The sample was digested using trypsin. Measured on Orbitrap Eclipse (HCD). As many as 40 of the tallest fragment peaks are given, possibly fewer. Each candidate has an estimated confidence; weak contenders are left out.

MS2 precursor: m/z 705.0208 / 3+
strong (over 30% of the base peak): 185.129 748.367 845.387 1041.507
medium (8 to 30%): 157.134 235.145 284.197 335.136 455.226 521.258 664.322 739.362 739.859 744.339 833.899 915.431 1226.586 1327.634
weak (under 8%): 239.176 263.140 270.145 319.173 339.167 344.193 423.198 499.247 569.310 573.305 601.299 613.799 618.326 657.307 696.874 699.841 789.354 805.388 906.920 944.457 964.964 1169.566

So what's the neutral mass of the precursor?
2112.041 Da; that is (m/z − 1.00728) times 3.

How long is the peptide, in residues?
It has 21 residues.

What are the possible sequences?
* LAVYGNPATGQPVTSSNHSGR	0.99

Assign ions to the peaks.
157.13: a2
185.13: b2
235.15: internal VY-CO
263.14: internal VY
270.15: internal PAT
284.20: b3
319.17: y3
335.14: internal YGN
423.20: y8++
455.23: internal PATGQ
521.26: y10++
601.30: b6-NH3
613.80: y12++
618.33: b6
657.31: y6
664.32: y13++
699.84: y14++
739.36: y15-H2O++
739.86: y15-NH3++
744.34: y7
748.37: y15++
805.39: y16++
833.90: y17++
845.39: y8
906.92: y18-NH3++
915.43: y18++
944.46: y9
964.96: y19++
1041.51: y10
1169.57: y11
1226.59: y12
1327.63: y13

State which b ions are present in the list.
b2, b3 and b6.

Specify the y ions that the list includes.
y3, y6, y7, y8, y9, y10, y11, y12, y13, y14, y15, y16, y17, y18 and y19.